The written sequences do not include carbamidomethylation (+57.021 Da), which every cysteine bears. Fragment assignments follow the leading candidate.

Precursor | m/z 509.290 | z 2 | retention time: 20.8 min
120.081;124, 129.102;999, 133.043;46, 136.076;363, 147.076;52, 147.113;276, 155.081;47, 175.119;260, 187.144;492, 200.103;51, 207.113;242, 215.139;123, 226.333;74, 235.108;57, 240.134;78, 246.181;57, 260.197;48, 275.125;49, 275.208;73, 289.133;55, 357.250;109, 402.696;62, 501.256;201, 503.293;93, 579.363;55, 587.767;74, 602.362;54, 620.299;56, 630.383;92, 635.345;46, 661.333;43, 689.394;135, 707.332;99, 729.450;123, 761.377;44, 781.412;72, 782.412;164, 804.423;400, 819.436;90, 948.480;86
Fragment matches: y1+ +K = 147.113, y2+ +L = 260.197, y3+ +P = 357.250, y6+ +TAT = 630.383, y7+ +V = 729.450, b2+ +CK = 289.133, b6+ = 661.333, y1-H2O+ = 129.102, a1+ = 133.043
Candidates, best first:
1. CKVTATPLK: 0.90
Mods: only the fixed ones
Backbone bonds with an ion: 5 of 8
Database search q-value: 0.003
Neutral mass: 1016.565 Da
Likely co-fragmented peptide: TLDSVAKER, 2+, precursor 509.78. Ions: y1+ = 175.119, b2+ = 215.139, y4+ = 503.293, y5+ = 602.362, y6+ = 689.394, y7+ = 804.423

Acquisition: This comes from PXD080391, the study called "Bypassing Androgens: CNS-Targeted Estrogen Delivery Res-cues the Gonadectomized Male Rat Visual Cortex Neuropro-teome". Sample from Rattus norvegicus. Experimental condition: strain: Brown Norway; material: visual cortex; treatment: orchiectomy. The peptides result from digestion with trypsin. The experiment used Orbitrap Exploris 480 as its mass spectrometer.